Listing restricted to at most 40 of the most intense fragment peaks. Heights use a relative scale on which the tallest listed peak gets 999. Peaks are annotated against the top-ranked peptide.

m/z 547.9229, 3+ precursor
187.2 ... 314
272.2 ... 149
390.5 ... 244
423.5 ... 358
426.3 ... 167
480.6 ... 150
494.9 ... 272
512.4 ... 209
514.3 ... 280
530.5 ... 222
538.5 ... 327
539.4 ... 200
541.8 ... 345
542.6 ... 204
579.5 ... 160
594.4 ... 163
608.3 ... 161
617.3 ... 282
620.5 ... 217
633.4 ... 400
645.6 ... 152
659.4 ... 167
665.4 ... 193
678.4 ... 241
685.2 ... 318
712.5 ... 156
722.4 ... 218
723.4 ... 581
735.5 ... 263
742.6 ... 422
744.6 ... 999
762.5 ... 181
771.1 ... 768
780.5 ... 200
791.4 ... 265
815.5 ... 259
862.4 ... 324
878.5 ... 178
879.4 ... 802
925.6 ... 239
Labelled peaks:
* 633.4 = y5
* 780.5 = y6
* 426.3 = y7^2
* 620.5 = y10^2
* 685.2 = y11^2
* 742.6 = y12^2
* 771.1 = y13^2
* 791.4 = b7
* 862.4 = b8
* 514.3 = b5-NH3 or y13^3
Assignment: TGDEKMEAFNDRTK [0.99]
Mods: none | Theoretical neutral mass: 1640.7464 Da | Precursor mass error: +0.3 ppm | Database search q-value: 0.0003 | Precursor neutral mass: 1640.747 Da | Order not fixed by the main ion series: K5-E7, N10-K14

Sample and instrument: Protease used: trypsin. MS instrument: Orbitrap Fusion Lumos. Expect fragment mass errors of up to 0.5 m/z.